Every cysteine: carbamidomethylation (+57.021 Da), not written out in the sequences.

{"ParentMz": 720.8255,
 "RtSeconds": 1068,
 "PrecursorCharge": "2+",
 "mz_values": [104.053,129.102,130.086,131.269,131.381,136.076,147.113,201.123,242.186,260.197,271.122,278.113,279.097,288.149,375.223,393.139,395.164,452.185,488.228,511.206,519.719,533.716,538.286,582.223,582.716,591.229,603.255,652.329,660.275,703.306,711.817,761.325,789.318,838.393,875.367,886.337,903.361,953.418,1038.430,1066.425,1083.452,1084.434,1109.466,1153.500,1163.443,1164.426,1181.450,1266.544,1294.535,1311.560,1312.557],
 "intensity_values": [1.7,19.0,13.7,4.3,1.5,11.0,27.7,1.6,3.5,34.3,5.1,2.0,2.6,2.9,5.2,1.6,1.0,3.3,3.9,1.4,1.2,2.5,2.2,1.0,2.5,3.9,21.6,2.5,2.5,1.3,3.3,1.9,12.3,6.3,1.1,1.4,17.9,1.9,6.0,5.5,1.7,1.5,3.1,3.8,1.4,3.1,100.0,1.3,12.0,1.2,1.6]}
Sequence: MRAEDGENYDIK (confidence 99%)
Modified residues: none | Chemical formula: C59H93N17O23S | Theoretical neutral mass: 1439.6351 Da | Bond coverage: 9 of 11 | Taxon: Homo sapiens | Observed mass: 1439.636 Da | Order not fixed by the main ion series: M1-R2, A3-E4
Peak assignments: 147.113 = y1, 260.197 = y2, 375.223 = y3, 538.286 = y4, 652.329 = y5, 838.393 = y7, 953.418 = y8, 1153.500 = y10, 288.149 = b2, 488.228 = b4, 603.255 = b5, 660.275 = b6, 789.318 = b7, 395.164 = b7(2+), 903.361 = b8, 452.185 = b8(2+), 1066.425 = b9, 533.716 = b9(2+), 1181.450 = b10, 591.229 = b10(2+), 1294.535 = b11, 129.102 = y1-H2O, 130.086 = y1-NH3, 242.186 = y2-H2O, 271.122 = b2-NH3, 886.337 = b8-NH3, 1163.443 = b10-H2O, 1164.426 = b10-NH3, 582.223 = b10-H2O(2+), 582.716 = b10-NH3(2+), 761.325 = a7, 875.367 = a8, 1038.430 = a9, 1266.544 = a11, 711.817 = precursor-H2O(2+), 278.113 = internal NY, 279.097 = internal YD, 393.139 = internal NYD, 104.053 = imm(M), 136.076 = imm(Y)

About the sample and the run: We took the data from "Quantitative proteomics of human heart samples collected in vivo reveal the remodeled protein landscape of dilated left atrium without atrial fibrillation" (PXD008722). Organism(s): Homo sapiens. Sample conditions: material: right atrium biopsy; clinical group: mitral valve regurgitation; fraction: 7. Digested with trypsin. Instrument used: Q Exactive. Fragmentation used: HCD.